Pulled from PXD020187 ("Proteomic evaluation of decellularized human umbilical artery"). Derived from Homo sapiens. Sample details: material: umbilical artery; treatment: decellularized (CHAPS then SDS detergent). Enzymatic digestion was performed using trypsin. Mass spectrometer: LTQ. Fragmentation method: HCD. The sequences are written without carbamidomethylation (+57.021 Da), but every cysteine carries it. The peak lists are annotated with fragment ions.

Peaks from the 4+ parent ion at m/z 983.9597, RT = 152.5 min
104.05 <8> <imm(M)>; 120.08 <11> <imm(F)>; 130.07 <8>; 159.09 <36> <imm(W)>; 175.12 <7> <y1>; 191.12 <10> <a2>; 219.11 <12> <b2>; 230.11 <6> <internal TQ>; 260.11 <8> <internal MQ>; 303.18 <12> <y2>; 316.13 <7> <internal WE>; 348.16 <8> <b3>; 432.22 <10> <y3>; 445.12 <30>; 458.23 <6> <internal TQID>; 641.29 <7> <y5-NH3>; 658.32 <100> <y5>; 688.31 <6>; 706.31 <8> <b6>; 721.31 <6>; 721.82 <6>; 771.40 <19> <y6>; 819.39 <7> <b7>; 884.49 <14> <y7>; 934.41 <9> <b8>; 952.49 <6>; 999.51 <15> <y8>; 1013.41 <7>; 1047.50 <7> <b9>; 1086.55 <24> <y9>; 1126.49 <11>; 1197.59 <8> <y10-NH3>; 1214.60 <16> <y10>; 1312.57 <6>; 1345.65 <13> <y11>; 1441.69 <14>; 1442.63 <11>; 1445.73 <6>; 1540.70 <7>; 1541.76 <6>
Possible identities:
1. AFEETQIDIPGGGSHGGSTMSLWEVMQSDLIPEEQR as its M+1 isotope: fairly confident, 90%
Modifications: none
Molecular formula: C168H259N45O60S2
Theoretical neutral mass: 3930.8040 Da
Share of listed intensity explained: 75%
Cleavages seen: 16 of 35
Source protein: Plectin (PLEC, Q15149)
Residues: 3703-3738
Species: Homo sapiens
Precursor neutral mass: 3931.810 Da (M+1 peak)